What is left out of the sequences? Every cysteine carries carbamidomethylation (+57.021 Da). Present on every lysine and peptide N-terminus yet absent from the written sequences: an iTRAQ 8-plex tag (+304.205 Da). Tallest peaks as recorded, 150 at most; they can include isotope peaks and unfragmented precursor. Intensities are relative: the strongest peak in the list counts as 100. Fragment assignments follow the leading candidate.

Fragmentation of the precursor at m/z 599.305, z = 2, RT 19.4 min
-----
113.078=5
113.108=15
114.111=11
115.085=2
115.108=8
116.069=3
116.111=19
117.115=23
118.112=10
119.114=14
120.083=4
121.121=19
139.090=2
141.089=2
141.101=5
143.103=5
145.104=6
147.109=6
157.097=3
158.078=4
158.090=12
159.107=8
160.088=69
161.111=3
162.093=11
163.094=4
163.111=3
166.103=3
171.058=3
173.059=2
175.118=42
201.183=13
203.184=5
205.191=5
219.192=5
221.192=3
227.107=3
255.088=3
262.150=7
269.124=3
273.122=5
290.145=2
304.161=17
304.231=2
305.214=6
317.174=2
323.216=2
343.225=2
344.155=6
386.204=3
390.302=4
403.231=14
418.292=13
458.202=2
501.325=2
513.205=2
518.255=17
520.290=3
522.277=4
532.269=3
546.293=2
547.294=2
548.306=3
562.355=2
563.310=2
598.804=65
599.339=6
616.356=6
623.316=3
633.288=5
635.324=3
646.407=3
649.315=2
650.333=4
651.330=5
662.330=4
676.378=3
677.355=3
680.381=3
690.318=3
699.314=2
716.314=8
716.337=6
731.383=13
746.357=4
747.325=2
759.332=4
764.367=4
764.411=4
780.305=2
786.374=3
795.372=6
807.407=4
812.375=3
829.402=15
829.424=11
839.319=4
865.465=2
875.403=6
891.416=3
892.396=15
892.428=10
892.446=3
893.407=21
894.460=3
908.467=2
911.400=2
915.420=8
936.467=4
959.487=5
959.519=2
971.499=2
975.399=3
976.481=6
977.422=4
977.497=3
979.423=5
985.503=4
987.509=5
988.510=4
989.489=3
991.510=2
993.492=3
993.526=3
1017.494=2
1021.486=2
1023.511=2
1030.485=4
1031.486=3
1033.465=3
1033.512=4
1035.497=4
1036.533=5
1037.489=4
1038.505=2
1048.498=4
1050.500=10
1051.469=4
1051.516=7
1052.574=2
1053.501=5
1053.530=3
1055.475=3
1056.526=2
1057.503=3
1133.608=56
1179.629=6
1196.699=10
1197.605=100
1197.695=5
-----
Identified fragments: 175.118 (y1 +R); 290.145 (y2 +D); 403.231 (y3 +L); 518.255 (y4 +D); 633.288 (y5 +D); 780.305 (y6 +M[+15.9949]); 418.292 (b1 +L); 795.372 (b4 +M[+15.9949]DD); 908.467 (b5 +L); 1023.511 (b6 +D); 158.090 (y1-NH3); 273.122 (y2-NH3); 386.204 (y3-NH3); 716.314 (y6-CH4SO); 616.356 (b3-CH4SO); 731.383 (b4-CH4SO); 390.302 (a1); 1197.605 (precursor); 305.214 (intact tag); 113.108 (reporter); 114.111 (reporter); 115.108 (reporter); 116.111 (reporter); 117.115 (reporter); 118.112 (reporter); 119.114 (reporter); 121.121 (reporter)
Candidates, best first:
1) LM[+15.9949]DDLDR [90%]
Modifications: oxidation on M2 | Monoisotopic mass: 1196.6014 Da | Explained intensity: 34% | Backbone bonds with an ion: 6 of 6 | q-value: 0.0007 | Protein match: Protein S100-A6 (S100a6, P14069) | Order not shown by the fragments: none

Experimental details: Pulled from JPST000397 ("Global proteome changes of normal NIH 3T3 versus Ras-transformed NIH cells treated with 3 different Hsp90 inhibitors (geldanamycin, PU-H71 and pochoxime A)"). Sample species: Mus musculus. Experimental condition: material: cultured fibroblast cells; time: 24 h treatment; medium: DMEM with 10% fetal bovine serum; mixed in run: normal NIH-3T3 and Ras-transformed NIH-3T3 cells treated with vehicle (DMSO), geldanamycin, PU-H71 or pochoxime A. The digest was prepared with trypsin. The mass spectrometer used for acquisition was TripleTOF 5600.